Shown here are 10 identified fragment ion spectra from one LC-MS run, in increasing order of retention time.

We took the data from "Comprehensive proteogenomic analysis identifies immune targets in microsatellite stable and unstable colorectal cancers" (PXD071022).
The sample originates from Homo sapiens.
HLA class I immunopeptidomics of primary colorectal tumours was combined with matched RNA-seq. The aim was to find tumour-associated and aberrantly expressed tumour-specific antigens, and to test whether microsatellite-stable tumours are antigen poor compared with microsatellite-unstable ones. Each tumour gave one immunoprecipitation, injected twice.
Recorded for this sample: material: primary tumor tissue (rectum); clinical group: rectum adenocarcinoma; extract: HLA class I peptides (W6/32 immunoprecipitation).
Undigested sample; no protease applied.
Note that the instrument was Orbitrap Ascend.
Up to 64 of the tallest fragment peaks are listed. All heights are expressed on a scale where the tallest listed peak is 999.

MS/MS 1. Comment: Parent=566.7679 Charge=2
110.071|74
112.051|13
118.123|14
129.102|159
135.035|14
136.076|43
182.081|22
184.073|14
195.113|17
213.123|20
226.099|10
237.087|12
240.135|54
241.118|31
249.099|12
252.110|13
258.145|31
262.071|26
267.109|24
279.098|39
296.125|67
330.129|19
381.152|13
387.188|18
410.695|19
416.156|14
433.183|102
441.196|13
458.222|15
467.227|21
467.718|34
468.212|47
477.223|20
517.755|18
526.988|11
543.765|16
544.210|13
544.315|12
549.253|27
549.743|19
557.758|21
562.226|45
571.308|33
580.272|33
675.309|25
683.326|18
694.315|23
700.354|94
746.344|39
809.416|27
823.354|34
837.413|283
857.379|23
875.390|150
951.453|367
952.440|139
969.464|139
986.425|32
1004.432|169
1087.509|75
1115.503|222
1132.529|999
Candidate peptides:
- KEEAIEHNY 99%
Backbone bonds with an ion: 8 of 8
Source protein: Ubiquitin carboxyl-terminal hydrolase 7 (USP7, Q93009)
Precursor neutral mass: 1131.521 Da
Peak identities:
imm H	110.071
imm Y	136.076
y1	182.081
b2-H2O	240.135
b2-NH3	241.118
internal-EH-H2O	249.099
internal-HN	252.110
b2	258.145
internal-EH	267.109
y2-NH3	279.098
y2	296.125
internal-EEA	330.129
internal-EHN	381.152
b3	387.188
b7-NH3²⁺	410.695
y3-NH3	416.156
y3	433.183
b4-NH3	441.196
b4	458.222
b8-H2O²⁺	467.227
b8-NH3²⁺	467.718
y4-H2O	544.210
parent-H2O²⁺	557.758
y4	562.226
b5	571.308
y5	675.309
b6-NH3	683.326
b6	700.354
y6	746.344
a7	809.416
b7	837.413
y7-H2O	857.379
y7	875.390
b8	951.453
y8-H2O	986.425
y8	1004.432
parent	1132.529

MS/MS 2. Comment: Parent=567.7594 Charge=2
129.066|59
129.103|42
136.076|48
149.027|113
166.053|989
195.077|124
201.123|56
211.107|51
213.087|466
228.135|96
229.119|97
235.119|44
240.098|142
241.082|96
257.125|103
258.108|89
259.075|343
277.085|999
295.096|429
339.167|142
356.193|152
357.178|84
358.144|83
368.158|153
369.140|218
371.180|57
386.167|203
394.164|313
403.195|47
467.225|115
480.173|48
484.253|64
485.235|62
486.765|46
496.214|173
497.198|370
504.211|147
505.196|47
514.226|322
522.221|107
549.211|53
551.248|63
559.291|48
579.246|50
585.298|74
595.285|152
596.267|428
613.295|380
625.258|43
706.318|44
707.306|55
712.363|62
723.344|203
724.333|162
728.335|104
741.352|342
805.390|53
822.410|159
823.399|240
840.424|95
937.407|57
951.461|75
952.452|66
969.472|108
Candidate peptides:
- QEQQVQVEM[Oxidation] 99%
Backbone bonds with an ion: 7 of 8
Source protein: Desmin (DES, P17661)
Precursor neutral mass: 1133.504 Da
Peak identities:
y1	166.053
internal-VE-CO	201.123
internal-VE-H2O	211.107
internal-QV	228.135
internal-VE	229.119
b2-H2O	240.098
b2-NH3	241.082
internal-QQ	257.125
b2	258.108
y2-H2O	277.085
y2	295.096
internal-QVE-H2O	339.167
internal-QQV	356.193
internal-QVE	357.178
b3-H2O	368.158
b3-NH3	369.140
b3	386.167
y3	394.164
internal-QQVQ	484.253
internal-EQQV	485.235
b4-H2O	496.214
b4-NH3	497.198
y4-H2O	504.211
y4-NH3	505.196
b4	514.226
y4	522.221
a5	585.298
b5-H2O	595.285
b5-NH3	596.267
b5	613.295
b6-H2O	723.344
b6-NH3	724.333
b6	741.352
b7-H2O	822.410
b7-NH3	823.399
b7	840.424
b8-H2O	951.461
b8	969.472

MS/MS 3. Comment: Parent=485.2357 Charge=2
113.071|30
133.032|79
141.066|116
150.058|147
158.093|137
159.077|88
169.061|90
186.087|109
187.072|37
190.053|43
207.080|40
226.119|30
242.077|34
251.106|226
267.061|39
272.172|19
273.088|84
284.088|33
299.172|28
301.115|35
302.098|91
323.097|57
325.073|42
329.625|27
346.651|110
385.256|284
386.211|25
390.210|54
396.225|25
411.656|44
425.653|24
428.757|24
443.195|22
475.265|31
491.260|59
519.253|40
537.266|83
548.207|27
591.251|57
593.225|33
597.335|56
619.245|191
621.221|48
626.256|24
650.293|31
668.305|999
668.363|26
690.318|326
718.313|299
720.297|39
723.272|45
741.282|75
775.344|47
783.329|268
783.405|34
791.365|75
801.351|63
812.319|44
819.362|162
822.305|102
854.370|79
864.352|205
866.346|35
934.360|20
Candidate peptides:
- DADAPDPRL 90%
Backbone bonds with an ion: 4 of 8
Source protein: UMP-CMP kinase 2, mitochondrial (CMPK2, Q5EBM0)
Precursor neutral mass: 968.457 Da
Peak identities:
a2	159.077
b2-H2O	169.061
b2	187.072
b3-H2O	284.088
y5²⁺	299.172
b3	302.098
y3	385.256
y5	597.335
y7	783.405

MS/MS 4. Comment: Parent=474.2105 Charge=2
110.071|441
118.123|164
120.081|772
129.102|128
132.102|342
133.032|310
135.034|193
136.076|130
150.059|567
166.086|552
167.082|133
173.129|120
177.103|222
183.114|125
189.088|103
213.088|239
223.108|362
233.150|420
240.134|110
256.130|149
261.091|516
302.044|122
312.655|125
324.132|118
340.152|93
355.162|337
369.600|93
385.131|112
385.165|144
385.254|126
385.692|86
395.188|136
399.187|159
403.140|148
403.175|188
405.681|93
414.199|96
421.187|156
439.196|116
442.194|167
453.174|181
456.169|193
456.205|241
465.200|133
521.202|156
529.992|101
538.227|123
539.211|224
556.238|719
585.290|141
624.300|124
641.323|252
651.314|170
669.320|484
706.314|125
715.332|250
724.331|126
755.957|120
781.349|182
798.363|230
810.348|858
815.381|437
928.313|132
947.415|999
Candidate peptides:
- SPAADNIEM 99%
Backbone bonds with an ion: 5 of 8
Source protein: OCIA domain-containing protein 1 (OCIAD1, Q9NX40)
Precursor neutral mass: 946.406 Da
Peak identities:
y1	150.059
b2-H2O	167.082
internal-PAA	240.134
b3	256.130
y2-H2O	261.091
internal-PAAD	355.162
a5	414.199
b5	442.194
b6-H2O	538.227
b6-NH3	539.211
b6	556.238
a7	641.323
b7-H2O	651.314
b7	669.320
b8	798.363
parent	947.415

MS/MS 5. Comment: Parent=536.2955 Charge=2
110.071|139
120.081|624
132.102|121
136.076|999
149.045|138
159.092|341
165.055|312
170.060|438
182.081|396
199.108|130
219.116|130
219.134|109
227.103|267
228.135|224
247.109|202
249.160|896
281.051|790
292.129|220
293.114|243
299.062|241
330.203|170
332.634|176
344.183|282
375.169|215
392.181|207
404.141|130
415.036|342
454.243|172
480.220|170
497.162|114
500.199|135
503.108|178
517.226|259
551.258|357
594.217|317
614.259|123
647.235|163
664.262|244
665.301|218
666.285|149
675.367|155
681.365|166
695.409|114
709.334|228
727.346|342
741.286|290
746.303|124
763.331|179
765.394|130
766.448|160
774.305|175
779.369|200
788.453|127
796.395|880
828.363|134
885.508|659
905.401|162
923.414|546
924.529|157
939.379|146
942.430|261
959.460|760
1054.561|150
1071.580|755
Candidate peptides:
- WPIQKEVAT 90%
Backbone bonds with an ion: 3 of 8
Source protein: TRPM8 channel-associated factor 1 (TCAF1, Q9Y4C2)
Precursor neutral mass: 1070.576 Da
Peak identities:
imm W	159.092
y6	675.367
b6-NH3	765.394
y7	788.453
y8	885.508
parent	1071.580
Apparently also in the isolation window: IYDVQHANL, charge 2, m/z 536.78; its peaks: y1 132.102, b3 392.181, y4 454.243, y6 681.365, y7 796.395, y8 959.460

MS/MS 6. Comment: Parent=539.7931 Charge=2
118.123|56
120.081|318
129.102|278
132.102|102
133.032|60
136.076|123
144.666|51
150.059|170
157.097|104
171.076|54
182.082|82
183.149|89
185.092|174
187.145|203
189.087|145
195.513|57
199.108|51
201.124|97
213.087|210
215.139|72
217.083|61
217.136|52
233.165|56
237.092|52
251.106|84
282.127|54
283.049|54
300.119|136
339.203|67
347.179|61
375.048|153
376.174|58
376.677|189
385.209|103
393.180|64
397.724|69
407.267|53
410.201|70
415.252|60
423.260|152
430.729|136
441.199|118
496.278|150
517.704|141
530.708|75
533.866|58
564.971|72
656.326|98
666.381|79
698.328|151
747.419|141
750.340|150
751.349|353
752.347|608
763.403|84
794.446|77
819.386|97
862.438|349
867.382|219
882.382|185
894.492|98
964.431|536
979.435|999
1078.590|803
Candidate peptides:
- SPDIKDYKL 90%
Backbone bonds with an ion: 7 of 8
Source protein: SCY1-like protein 2 (SCYL2, Q6P3W7)
Precursor neutral mass: 1077.572 Da
Peak identities:
y1	132.102
imm Y	136.076
a2	157.097
b2	185.092
b3	300.119
b7²⁺	410.201
y3	423.260
y8²⁺	496.278
b6	656.326
y5	666.381
b7	819.386
y7	894.492

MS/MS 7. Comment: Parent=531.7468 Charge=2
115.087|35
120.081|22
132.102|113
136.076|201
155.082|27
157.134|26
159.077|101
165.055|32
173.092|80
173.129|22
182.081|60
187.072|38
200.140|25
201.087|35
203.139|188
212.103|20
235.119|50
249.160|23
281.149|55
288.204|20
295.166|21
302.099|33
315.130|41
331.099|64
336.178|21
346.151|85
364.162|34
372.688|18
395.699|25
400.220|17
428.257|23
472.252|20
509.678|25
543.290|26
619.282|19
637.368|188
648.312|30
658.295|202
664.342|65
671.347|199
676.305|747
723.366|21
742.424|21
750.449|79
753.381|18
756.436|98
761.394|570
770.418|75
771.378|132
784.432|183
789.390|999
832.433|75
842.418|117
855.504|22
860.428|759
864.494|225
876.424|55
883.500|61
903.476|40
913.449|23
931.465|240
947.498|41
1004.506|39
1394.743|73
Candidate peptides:
- DADPNFDRL 90%
Backbone bonds with an ion: 5 of 8
Source protein: Serine/threonine-protein kinase SIK3 (SIK3, Q9Y2K2)
Precursor neutral mass: 1061.479 Da
Peak identities:
imm F	120.081
y1	132.102
a2	159.077
b2	187.072
y2	288.204
b3	302.099
y6-NH3²⁺	372.688
y5	664.342
y6	761.394
y7	876.424
Apparently also in the isolation window: HPEPASGLAAL, charge 2, m/z 531.78; its peaks: y2 203.139, b2 235.119, b3 364.162, b6 619.282, b7 676.305, b8 789.390, b9 860.428, b10 931.465

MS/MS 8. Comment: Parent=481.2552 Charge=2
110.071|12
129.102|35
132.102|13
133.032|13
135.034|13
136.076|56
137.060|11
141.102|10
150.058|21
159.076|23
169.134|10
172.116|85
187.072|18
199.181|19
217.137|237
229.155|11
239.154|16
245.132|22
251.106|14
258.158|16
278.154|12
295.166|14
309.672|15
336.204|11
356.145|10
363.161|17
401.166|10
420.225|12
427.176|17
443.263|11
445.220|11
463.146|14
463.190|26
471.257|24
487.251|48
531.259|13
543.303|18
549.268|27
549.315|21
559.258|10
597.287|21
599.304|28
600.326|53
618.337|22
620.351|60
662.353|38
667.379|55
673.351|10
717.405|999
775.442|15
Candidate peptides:
- DALLEAAKM 90%
Backbone bonds with an ion: 6 of 8
Source protein: Ceramide synthase 6 (CERS6, Q6ZMG9)
Precursor neutral mass: 960.496 Da
Peak identities:
y1	150.058
a2	159.076
b2	187.072
y2	278.154
y4	420.225
y5-H2O	531.259
y5	549.268
y6	662.353
y7	775.442

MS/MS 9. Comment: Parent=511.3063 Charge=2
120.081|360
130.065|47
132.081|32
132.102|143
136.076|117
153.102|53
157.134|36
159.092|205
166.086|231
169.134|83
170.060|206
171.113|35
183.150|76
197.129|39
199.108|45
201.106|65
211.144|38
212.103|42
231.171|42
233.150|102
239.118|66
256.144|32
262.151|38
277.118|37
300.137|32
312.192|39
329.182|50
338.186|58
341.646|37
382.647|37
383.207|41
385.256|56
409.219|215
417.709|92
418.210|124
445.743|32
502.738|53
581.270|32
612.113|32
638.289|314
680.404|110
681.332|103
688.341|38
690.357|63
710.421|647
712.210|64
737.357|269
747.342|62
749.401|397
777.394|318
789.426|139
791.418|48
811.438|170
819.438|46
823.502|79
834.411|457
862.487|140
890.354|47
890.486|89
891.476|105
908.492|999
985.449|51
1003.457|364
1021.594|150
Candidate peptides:
- TPLPVEPRL 90%
Backbone bonds with an ion: 4 of 8
Source protein: Tenascin-X (TNXB, P22105)
Precursor neutral mass: 1020.598 Da
Peak identities:
y1	132.102
a2	171.113
b2	199.108
b3	312.192
y3	385.256
y6	710.421
y7	823.502
Apparently also in the isolation window: WPVGGDSRF, charge 2, m/z 510.75; its peaks: y1 166.086, b3 383.207, y3 409.219, y5 581.270, y6 638.289, y7 737.357, y8 834.411

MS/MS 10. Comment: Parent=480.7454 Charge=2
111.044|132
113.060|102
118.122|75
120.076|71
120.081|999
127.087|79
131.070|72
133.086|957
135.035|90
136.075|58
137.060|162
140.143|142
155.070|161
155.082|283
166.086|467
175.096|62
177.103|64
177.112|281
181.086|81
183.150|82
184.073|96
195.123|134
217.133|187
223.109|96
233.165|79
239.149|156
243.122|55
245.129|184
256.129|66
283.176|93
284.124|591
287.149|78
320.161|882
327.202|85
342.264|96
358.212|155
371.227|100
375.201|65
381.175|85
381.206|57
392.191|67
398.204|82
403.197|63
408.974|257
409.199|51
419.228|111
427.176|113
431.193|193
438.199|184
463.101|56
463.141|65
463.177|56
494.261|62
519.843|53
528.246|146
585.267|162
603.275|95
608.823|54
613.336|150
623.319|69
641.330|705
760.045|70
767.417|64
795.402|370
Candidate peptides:
- FPIPGEPGF 99%
Backbone bonds with an ion: 5 of 8
Source protein: Actin-related protein 2/3 complex subunit 3 (ARPC3, O15145)
Precursor neutral mass: 959.476 Da
Peak identities:
imm F	120.081
internal-PG-CO	127.087
internal-PG	155.082
y1	166.086
a2	217.133
y2	223.109
b2	245.129
internal-PGE	284.124
y3	320.161
b3	358.212
internal-PGEP	381.175
y4-H2O	431.193
internal-PGEPG	438.199
internal-PIPGE	494.261
y6-H2O	585.267
y6	603.275
a6	613.336
b6-H2O	623.319
b6	641.330
b8	795.402